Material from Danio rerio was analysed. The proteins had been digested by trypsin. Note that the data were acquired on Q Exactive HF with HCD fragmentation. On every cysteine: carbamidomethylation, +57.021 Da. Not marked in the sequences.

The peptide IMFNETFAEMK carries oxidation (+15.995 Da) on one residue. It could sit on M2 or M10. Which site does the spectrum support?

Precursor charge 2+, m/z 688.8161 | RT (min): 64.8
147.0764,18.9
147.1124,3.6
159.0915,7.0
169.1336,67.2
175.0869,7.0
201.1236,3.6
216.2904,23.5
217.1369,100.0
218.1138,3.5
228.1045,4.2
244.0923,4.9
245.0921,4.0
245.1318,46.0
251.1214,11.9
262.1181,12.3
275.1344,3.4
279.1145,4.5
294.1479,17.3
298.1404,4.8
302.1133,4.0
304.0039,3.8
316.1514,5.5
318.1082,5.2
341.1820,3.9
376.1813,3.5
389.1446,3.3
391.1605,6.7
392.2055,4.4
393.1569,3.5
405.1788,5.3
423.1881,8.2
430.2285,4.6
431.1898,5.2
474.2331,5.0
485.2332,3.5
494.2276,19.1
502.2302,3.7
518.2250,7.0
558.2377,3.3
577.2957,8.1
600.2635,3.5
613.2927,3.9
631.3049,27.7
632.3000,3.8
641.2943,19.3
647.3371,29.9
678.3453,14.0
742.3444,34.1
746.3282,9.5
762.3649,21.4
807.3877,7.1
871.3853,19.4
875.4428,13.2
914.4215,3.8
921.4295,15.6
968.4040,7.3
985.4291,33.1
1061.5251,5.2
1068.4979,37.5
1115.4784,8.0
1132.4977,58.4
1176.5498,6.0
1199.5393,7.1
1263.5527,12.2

There is a fit between b_2 at 245.1318, y_6 at 742.3444 and y_9 at 1132.4977 and M10, and none between b_2 at 245.1318, y_6 at 742.3444 and y_9 at 1132.4977 and M2. The location is M10: IMFNETFAEM[+15.9949]K.

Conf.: very strong
Interpreted peaks:
a_2	217.1369
y_9	1132.4977
b_2	245.1318
y_9-64	1068.4979
y_6	742.3444
y_8	985.4291
y_7	871.3853
y_5	641.2943
y_4	494.2276
y_2	294.1479
y_8-64	921.4295
y_6-64	678.3453
internal FN	262.1181
internal MF-28	251.1214
y_3	423.1881
y_5-64	577.2957
y_9-17	1115.4784
y_8-17	968.4040
y_7-64	807.3877
y_10-64	1199.5393
internal FNE	391.1605
y_3-18	405.1788
internal NE	244.0923
y_4-64	430.2285
internal MF	279.1145
y_1	147.1124
internal MFN	393.1569
y_9-17^2	558.2377